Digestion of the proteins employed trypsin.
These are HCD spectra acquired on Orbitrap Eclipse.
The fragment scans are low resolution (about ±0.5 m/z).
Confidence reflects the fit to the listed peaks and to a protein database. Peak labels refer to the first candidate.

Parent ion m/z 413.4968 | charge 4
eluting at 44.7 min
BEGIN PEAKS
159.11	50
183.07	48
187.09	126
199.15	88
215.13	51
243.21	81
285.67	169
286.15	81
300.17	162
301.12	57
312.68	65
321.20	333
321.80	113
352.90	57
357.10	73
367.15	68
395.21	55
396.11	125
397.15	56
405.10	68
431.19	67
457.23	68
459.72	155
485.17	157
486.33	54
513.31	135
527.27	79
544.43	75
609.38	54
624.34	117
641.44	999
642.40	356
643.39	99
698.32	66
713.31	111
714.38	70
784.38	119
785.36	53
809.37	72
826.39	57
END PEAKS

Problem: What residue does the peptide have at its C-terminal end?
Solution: The residue is lysine (K).

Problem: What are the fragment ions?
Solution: 641.44 = y5, 642.40 = y5 iso1, 321.20 = y5^2, 485.17 = b4, 459.72 = b12^3, 784.38 = b7, 624.34 = y5-NH3, 243.21 = b4^2, 544.43 = y4, 457.23 = a4, 431.19 = y3, 486.33 = b4 iso1, 785.36 = b7 iso1, 183.07 = b2-NH3

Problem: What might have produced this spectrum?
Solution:
* AQRELGELIPLRQK | 99%

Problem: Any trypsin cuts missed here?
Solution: 2 (after R3 and R12).

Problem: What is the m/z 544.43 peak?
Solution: Ion y4 is the peak at m/z 544.43: the last 4 residues (LRQK), charge 1+.

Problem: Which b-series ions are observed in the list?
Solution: b4, b7 and b12.